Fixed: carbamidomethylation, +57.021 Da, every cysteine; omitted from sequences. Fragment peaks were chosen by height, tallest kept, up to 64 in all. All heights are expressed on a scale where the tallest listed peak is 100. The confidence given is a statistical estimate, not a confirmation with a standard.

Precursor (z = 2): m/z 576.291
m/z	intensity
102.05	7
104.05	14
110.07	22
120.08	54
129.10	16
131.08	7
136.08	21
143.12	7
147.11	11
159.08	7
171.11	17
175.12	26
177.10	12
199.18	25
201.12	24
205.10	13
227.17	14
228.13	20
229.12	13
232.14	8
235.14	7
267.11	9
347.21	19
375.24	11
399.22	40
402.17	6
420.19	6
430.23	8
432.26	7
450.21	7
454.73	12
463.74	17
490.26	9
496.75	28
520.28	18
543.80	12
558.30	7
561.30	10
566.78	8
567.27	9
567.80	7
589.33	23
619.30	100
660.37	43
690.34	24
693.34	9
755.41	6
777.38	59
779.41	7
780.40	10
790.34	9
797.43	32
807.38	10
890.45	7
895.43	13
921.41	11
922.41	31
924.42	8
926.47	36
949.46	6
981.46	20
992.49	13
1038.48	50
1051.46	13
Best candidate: IGGFSAPGGSSSK
P(correct): 99%
Calculated mass: 1150.5619 Da
Explained intensity: 33%
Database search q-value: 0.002
Order not shown by the fragments: P7-S12
Ions assigned: 120.08 [F immonium], 129.10 [y1-H2O+], 143.12 [a2+], 147.11 [y1+], 171.11 [b2+], 228.13 [b3+], 619.30 [y7+], 690.34 [y8+], 777.38 [y9+], 981.46 [y11+], 1038.48 [y12+]
Another precursor seems to contribute: LLEHAVDTVR [z=2] - 175.12 [y1+], 227.17 [b2+], 490.26 [y4+], 589.33 [y5+], 660.37 [y6+], 797.43 [y7+], 926.47 [y8+]

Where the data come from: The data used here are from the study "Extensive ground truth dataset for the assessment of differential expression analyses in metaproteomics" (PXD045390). Proteins were subjected to digestion with trypsin. The peptide ions were fragmented by HCD; the mass spectrometer was Orbitrap Exploris 480.